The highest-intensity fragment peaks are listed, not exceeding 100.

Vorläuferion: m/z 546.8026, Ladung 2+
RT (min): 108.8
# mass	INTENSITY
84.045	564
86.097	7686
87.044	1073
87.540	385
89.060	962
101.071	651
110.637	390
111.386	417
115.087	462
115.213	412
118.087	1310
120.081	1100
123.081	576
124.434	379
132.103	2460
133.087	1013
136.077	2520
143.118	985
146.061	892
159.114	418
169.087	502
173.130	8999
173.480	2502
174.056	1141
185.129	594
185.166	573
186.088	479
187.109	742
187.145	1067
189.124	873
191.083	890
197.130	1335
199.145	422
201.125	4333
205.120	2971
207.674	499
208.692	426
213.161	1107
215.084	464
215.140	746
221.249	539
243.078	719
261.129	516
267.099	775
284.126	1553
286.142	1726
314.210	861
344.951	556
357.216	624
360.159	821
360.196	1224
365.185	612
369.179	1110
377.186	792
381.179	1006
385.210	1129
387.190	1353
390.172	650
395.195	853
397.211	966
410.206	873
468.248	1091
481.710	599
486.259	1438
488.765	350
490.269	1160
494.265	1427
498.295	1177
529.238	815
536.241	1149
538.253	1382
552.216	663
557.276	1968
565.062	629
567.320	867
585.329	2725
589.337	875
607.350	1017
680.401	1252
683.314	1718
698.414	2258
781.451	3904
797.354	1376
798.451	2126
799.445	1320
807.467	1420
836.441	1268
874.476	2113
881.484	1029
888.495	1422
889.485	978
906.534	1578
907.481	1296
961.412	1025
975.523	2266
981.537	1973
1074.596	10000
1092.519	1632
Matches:
  DAVTVVLYNV (prob. 99%)
PTMs: none
Chemical formula: C50H81N11O16
Mass error: +4.0 ppm
Matched intensity: 25%
Bond coverage: 7 of 9
Protein match: Sodium/hydrogen exchanger 3 (SLC9A3, P48764)
Species: Homo sapiens
Order not fixed by the main ion series: D1-A2, Y8-N9
Annotation: 86.097 [Imm-L/I], 118.087 [y1], 136.077 [Imm-Y], 286.142 [b3], 369.179 [b4-H2O], 377.186 [y3-H2O], 387.190 [b4], 395.195 [y3], 468.248 [b5-H2O], 486.259 [b5], 490.269 [y4-H2O], 567.320 [b6-H2O], 585.329 [b6], 607.350 [y5], 680.401 [b7-H2O], 698.414 [b7], 807.467 [y7], 906.534 [y8], 975.523 [b9]

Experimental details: The sample was sourced from Homo sapiens. The sample: run type: fraction series; strain: SK-N-MC expressing HLA-A*02:01; material: cells; health: Ewing sarcoma; treatment: untreated; extract: HLA class I peptides (bb7.2 immunoprecipitation); fraction: 8. Which protease was used? None; the peptides were measured undigested. Tandem mass spectra were obtained on Orbitrap Fusion.